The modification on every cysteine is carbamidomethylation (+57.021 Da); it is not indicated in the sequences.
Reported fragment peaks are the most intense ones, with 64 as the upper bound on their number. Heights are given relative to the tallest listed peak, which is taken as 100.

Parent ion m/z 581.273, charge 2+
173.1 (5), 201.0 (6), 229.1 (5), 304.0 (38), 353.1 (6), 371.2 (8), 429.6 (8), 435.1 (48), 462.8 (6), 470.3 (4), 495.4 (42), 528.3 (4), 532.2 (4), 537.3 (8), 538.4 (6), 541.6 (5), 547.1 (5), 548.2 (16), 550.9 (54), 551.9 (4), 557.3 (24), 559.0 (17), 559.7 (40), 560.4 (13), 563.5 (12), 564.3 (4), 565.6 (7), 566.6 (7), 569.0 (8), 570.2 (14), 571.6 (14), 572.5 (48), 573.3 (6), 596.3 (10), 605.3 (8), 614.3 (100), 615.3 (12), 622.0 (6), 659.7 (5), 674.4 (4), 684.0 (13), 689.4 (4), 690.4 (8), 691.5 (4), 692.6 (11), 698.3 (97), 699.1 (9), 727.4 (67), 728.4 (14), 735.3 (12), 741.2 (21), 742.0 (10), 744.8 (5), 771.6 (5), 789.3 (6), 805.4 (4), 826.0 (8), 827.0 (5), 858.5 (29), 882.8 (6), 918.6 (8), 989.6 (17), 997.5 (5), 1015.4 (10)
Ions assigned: 371.2 [y3], 470.3 [y4], 557.3 [y5], 614.3 [y6], 727.4 [y7], 858.5 [y8], 429.6 [y8^2+], 989.6 [y9], 495.4 [y9^2+], 173.1 [b1], 304.0 [b2], 435.1 [b3], 548.2 [b4], 605.3 [b5], 1015.4 [b9], 353.1 [y3-H2O], 596.3 [y6-H2O], 997.5 [b9-H2O], 572.5 [parent-H2O^2+], 615.3 [y6 iso1], 728.4 [y7 iso1]
ID: [+43.0058]-EMMLGSVSHK (good)
Mods: carbamylation on the N-terminus; Matched intensity: 51%; Bonds covered: 8 of 9; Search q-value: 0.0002; From protein: Universal stress protein YxiE (yxiE, P42297); Taxon: Bacillus subtilis; Observed mass: 1160.531 Da; Residues the ladder does not order: S8-H9

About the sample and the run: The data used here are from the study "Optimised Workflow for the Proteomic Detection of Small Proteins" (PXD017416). The specimen is from Bacillus subtilis subsp. subtilis str. 168. Sample details: strain: 168 trp+; material: cells; extract: Lys-C digest; method: LTQ Orbitrap Elite, CID. Fragmentation by CID. Fragments were measured at unit resolution, so match them within 0.5 m/z.